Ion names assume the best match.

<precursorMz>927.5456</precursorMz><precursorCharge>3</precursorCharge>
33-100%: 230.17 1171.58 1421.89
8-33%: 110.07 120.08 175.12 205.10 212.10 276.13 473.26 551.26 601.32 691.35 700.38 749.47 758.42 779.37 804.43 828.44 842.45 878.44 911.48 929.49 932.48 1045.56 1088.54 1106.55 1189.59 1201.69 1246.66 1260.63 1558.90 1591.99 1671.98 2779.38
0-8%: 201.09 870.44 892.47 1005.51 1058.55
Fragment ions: 175.12: y1, 749.47: y7, 1421.89: y11, 1591.99: y13, 473.26: b3, 601.32: b5, 700.38: b6, 828.44: b7, 929.49: b8, 1246.66: b11, 911.48: b8-H2O, 1058.55: b9-H2O, 120.08: immonium F, 230.17: whole tag
Candidates:
#1 [TMT6plex]-GAN[Deamidated]AGVQTFLGIPFAK[TMT6plex]PPLGPLR	0.85
Formula: C125[13C]8H212N30[15N]2O32
Calculated monoisotopic mass: 2779.6155 Da
Cleavages seen: 10 of 22
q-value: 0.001
Observed mass: 2779.615 Da
Order taken from the database: G1-N3, A4-G5, F9-L10, P13-K16, P17-L22

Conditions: Biological source: Homo sapiens. Protease for the digest: trypsin. The instrument used was Q Exactive HF-X. Where isotope peaks gave a fragment's charge, it was converted to its singly charged m/z.